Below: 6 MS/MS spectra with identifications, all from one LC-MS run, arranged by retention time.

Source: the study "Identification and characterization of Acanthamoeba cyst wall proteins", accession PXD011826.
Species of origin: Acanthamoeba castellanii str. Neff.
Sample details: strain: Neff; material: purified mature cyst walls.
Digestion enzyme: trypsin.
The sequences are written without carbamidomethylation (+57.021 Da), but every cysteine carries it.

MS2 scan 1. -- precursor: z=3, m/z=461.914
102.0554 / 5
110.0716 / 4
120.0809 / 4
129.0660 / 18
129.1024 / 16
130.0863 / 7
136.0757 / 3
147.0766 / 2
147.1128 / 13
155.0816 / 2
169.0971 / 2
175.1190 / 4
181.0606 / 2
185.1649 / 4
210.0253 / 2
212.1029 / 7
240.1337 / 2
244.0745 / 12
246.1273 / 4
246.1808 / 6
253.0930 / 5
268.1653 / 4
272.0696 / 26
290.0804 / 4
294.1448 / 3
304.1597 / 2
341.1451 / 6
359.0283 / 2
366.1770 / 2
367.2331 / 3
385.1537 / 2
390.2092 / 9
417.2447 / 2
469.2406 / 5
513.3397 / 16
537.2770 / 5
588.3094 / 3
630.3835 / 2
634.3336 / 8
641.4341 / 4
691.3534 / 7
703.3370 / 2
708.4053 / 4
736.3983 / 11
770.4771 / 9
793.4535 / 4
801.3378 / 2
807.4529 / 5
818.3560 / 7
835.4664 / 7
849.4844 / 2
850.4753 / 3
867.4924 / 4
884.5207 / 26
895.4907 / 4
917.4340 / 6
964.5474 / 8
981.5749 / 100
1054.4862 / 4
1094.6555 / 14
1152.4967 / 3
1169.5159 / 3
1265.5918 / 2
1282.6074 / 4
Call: ECLPNEKPAVVK
Confidence in the match: confident
Elemental formula: C60H102N16O19S
Ions assigned: 981.5749 (y_9), 884.5207 (y_8), 272.0696 (b_2-H2O), 513.3397 (y_5), 129.1024 (y_1-H2O), 1094.6555 (y_10), 147.1128 (y_1), 770.4771 (y_7), 964.5474 (y_9-NH3), 130.0863 (y_1-NH3), 212.1029 (internal PN), 246.1808 (y_2), 341.1451 (internal PNE), 469.2406 (internal PNEK), 102.0554 (a_1), 641.4341 (y_6), 268.1653 (internal PAV), 867.4924 (y_8-NH3), 290.0804 (b_2), 367.2331 (internal PAVV), 385.1537 (b_3-H2O), 169.0971 (internal PA)

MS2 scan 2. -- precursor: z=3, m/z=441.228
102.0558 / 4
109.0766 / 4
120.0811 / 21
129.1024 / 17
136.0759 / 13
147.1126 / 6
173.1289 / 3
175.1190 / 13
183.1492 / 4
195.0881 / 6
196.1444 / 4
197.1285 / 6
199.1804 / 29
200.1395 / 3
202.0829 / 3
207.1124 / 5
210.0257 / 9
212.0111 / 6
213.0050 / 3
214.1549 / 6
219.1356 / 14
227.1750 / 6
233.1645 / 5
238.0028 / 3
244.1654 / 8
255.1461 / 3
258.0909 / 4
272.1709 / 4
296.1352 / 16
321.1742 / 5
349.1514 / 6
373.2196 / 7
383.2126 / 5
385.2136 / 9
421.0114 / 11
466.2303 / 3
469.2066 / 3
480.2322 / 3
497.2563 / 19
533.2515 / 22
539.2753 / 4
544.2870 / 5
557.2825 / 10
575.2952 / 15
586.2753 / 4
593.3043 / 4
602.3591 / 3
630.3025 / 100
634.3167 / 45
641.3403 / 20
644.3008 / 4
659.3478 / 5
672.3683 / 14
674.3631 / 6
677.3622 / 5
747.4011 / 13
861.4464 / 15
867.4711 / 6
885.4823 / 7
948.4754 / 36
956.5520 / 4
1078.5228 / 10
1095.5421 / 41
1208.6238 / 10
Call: GHTPLSVPCTPR
Confidence in the match: confident
Elemental formula: C56H92N18O17S
Ions assigned: 630.3025 (y_5), 533.2515 (y_4), 296.1352 (b_3), 575.2952 (b_6-H2O), 175.1190 (y_1), 373.2196 (y_3), 195.0881 (b_2), 674.3631 (b_7-H2O), 272.1709 (y_2), 593.3043 (b_6), 255.1461 (y_2-NH3), 466.2303 (b_9-H2O^2)
Looks chimeric with: LLFSNIHNHAR, 3+, precursor 441.24. Ions: 227.1750 (b_2), 383.2126 (y_3), 497.2563 (y_4), 634.3167 (y_5), 747.4011 (y_6), 861.4464 (y_7), 948.4754 (y_8), 1095.5421 (y_9), 1208.6238 (y_10)

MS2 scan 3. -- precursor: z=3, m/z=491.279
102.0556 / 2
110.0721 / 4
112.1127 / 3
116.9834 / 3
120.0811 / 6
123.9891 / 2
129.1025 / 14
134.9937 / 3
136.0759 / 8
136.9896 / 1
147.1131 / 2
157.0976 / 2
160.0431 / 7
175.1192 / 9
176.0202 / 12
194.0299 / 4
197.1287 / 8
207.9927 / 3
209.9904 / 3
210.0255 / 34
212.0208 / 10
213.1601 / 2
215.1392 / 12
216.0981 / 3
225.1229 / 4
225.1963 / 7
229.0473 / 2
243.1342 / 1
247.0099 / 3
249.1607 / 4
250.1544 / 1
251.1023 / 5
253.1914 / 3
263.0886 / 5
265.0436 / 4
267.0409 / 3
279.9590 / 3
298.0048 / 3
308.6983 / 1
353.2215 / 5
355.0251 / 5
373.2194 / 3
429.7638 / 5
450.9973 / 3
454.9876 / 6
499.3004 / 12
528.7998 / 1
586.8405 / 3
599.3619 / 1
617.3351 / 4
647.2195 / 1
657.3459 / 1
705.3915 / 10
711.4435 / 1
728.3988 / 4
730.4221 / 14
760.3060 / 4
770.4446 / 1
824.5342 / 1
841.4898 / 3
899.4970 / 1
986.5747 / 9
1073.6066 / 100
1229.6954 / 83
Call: ELGVSQIEAITRR
Confidence in the match: confident
Elemental formula: C62H110N20O21
Ions assigned: 1073.6066 (y_9), 1229.6954 (y_11), 129.1025 (internal GV-CO), 215.1392 (a_2), 986.5747 (y_8), 175.1192 (y_1), 429.7638 (y_7^2), 225.1229 (b_2-H2O), 728.3988 (y_6-NH3), 216.0981 (internal SQ), 586.8405 (y_10^2), 841.4898 (y_7-NH3), 373.2194 (y_6^2), 102.0556 (a_1), 157.0976 (internal GV), 599.3619 (y_5-NH3), 243.1342 (b_2), 308.6983 (y_5^2)

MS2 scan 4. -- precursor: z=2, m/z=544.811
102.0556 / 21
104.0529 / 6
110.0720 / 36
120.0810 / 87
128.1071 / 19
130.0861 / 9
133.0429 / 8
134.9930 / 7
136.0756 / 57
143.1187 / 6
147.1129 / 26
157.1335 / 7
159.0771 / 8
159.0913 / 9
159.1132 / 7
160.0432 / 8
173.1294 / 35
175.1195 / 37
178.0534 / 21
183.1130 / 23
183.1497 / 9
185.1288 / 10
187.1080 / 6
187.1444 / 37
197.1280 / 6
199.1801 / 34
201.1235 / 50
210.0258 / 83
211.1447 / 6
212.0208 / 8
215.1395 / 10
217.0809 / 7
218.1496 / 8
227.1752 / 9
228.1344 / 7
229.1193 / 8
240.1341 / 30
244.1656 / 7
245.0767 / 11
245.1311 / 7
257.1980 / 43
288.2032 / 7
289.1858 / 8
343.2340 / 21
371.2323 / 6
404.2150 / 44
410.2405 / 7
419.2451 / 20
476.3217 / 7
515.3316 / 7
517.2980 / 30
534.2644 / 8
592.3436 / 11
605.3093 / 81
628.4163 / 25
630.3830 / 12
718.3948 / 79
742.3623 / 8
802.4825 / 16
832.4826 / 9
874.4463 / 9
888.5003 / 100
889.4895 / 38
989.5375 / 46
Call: VTGLIADLMR
Confidence in the match: confident
Elemental formula: C47H85N13O14S
Ions assigned: 888.5003 (y_8), 605.3093 (y_5), 718.3948 (y_6), 201.1235 (b_2), 989.5375 (y_9), 175.1195 (y_1), 173.1294 (a_2), 240.1341 (b_3-H2O), 183.1130 (b_2-H2O), 343.2340 (a_4), 419.2451 (y_3), 371.2323 (b_4), 104.0529 (imm. M)

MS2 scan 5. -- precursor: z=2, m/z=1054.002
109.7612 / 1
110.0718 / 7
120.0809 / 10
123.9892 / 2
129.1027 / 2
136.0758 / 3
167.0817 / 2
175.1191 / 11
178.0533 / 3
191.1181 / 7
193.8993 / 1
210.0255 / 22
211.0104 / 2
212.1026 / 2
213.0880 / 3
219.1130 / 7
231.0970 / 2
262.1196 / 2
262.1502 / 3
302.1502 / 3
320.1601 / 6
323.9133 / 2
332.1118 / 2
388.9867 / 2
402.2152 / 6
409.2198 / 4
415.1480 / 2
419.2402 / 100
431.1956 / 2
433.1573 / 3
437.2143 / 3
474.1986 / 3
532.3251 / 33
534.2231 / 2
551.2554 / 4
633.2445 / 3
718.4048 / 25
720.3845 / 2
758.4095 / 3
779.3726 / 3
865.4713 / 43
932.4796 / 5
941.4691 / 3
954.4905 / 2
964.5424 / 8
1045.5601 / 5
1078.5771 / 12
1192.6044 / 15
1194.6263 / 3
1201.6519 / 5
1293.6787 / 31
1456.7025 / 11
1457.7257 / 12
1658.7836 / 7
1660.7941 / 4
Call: AFTESDYTNNVFWIPFR
Confidence in the match: confident
Elemental formula: C100H135N23O28
Ions assigned: 419.2402 (y_3), 865.4713 (y_6), 532.3251 (y_4), 1293.6787 (y_10), 718.4048 (y_5), 1078.5771 (y_8), 175.1191 (y_1), 120.0809 (imm. F), 964.5424 (y_7), 219.1130 (b_2), 191.1181 (a_2), 1658.7836 (y_13), 402.2152 (y_3-NH3), 320.1601 (b_3), 433.1573 (internal TESD), 136.0758 (imm. Y), 213.0880 (internal TE-H2O), 302.1502 (b_3-H2O), 231.0970 (internal TE), 431.1956 (b_4-H2O), 332.1118 (internal ESD)

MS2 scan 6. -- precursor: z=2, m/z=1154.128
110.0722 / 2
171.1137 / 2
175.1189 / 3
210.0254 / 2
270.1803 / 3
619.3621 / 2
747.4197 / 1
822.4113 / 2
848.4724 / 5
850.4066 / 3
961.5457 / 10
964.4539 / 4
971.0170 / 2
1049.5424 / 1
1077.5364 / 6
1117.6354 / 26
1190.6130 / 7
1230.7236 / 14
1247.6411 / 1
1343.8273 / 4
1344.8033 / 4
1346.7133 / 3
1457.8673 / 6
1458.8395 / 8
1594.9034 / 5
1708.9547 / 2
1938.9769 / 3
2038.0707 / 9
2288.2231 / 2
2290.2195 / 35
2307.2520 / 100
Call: VAVVDDNHNLIGVLTQSMLLR
Confidence in the match: confident
Elemental formula: C100H171N29O31S
Ions assigned: 2307.2520 (p), 1117.6354 (y_10), 1230.7236 (y_11), 961.5457 (y_8), 2038.0707 (y_18), 1190.6130 (b_11), 1077.5364 (b_10), 1457.8673 (y_13), 1594.9034 (y_14), 848.4724 (y_7), 1343.8273 (y_12), 964.4539 (b_9), 1346.7133 (b_13), 175.1189 (y_1), 1938.9769 (y_17), 270.1803 (b_3), 850.4066 (b_8), 822.4113 (a_8), 171.1137 (b_2), 619.3621 (y_5), 1708.9547 (y_15), 110.0722 (imm. H), 1049.5424 (a_10), 1247.6411 (b_12), 747.4197 (y_6)